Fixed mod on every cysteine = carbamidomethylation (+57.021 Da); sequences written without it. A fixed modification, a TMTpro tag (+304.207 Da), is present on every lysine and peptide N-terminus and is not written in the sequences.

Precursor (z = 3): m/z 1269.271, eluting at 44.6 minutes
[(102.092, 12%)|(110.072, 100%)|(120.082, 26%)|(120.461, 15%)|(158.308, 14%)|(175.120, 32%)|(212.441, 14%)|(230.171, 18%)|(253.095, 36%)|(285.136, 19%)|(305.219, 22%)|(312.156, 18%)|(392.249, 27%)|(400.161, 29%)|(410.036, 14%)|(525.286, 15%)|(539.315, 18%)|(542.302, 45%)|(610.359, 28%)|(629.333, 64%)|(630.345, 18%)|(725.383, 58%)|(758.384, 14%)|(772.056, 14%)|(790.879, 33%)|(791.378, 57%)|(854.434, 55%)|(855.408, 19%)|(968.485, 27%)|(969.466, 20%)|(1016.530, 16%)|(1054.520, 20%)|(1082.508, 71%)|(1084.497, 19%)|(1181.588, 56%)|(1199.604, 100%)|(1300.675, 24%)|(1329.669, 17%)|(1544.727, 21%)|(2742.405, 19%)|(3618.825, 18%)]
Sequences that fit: {"SFADENNVFHDPVDGWQNETPSGSLESPAQAR": 0.90}
Mods: only the fixed ones
Formula: C158[13C]7H242N44[15N]2O58
Monoisotopic mass: 3804.7577 Da
Precursor neutral mass: 3804.791 Da
Order not shown by the fragments: F9-D11, P12-E19, P21-L25, P28-A31
Matched peaks: imm. H at 110.072; y(12) at 1199.604; b(7) at 1082.508; y(6) at 629.333; b(4) at 725.383; b(11)²⁺+i at 791.378; b(8) at 1181.588; b(5) at 854.434; y(5) at 542.302; int(HD) at 253.095; b(11)²⁺ at 790.879; y(1) at 175.120; int(FHD) at 400.161; b(3) at 610.359; b(6) at 968.485; b(1) at 392.249; imm. F at 120.082; y(13) at 1300.675; intact tag at 305.219; a(7) at 1054.520; int(FH) at 285.136; b(2) at 539.315; int(DPV) at 312.156; y(5)-NH3 at 525.286; y(7) at 758.384

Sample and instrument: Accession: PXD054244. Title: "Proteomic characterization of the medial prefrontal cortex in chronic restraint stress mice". Sampled organism(s): Mus musculus. Conditions of this sample: material: medial prefrontal cortex. Proteins were digested with trypsin. The instrument used was Orbitrap Fusion Lumos.